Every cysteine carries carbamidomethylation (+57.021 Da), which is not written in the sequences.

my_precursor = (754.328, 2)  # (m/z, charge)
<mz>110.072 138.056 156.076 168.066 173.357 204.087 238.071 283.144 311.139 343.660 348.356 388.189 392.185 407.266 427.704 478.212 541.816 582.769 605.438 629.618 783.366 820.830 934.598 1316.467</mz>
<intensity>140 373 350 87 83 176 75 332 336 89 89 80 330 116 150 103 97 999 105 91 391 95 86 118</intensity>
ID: APNEENQDYYHK
ID confidence: toss-up, 60%
Precursor neutral mass: 1506.641 Da
Fragment annotation:
Imm-H: 110.07
b3: 283.14

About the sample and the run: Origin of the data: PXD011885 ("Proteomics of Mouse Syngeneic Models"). The sample is from Mus musculus. Sample details: strain: EMT6; tumor type: breast cancer; extract: membrane-enriched fraction. Digestion was done with trypsin. Mass spectrometer: Q Exactive. Fragmentation method: HCD.